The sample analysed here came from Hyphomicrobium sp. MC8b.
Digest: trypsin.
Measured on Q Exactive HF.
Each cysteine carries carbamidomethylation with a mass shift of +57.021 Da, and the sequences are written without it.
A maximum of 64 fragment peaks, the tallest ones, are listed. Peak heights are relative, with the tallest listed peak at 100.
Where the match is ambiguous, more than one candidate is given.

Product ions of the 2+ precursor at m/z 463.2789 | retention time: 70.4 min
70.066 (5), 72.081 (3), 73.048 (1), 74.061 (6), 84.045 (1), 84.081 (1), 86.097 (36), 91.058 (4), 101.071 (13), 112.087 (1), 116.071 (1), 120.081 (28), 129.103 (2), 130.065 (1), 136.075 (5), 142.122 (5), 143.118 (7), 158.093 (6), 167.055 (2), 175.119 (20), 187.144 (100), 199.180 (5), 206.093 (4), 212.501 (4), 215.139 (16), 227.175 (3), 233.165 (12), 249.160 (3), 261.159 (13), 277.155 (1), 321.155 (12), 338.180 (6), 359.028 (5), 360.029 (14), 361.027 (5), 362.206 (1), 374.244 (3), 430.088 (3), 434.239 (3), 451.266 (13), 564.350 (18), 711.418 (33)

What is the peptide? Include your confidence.
TLFLIYR
Est. probability: 99%

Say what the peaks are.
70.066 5 n/a
72.081 3 n/a
73.048 1 n/a
74.061 6 a1
84.045 1 n/a
84.081 1 n/a
86.097 36 imm(L/I)
91.058 4 n/a
101.071 13 n/a
112.087 1 imm(R-NH3)
116.071 1 n/a
120.081 28 imm(F)
129.103 2 n/a
130.065 1 n/a
136.075 5 imm(Y)
142.122 5 n/a
143.118 7 n/a
158.093 6 y1-NH3
167.055 2 n/a
175.119 20 y1
187.144 100 a2
199.180 5 int. LI-CO
206.093 4 n/a
212.501 4 n/a
215.139 16 b2
227.175 3 int. LI
233.165 12 int. LF-CO
249.160 3 int. IY-CO
261.159 13 int. LF
277.155 1 int. IY
321.155 12 y2-NH3
338.180 6 y2
359.028 5 n/a
360.029 14 n/a
361.027 5 n/a
362.206 1 b3
374.244 3 int. LFL
430.088 3 n/a
434.239 3 y3-NH3
451.266 13 y3
564.350 18 y4
711.418 33 y5

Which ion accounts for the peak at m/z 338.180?
The signal at m/z 338.180 corresponds to y2, namely the last 2 residues (YR), charge 1+.

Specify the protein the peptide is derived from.
DUF1134 domain-containing protein (HYPDE_34003, N0B638, Hyphomicrobium denitrificans), residues 315 to 321.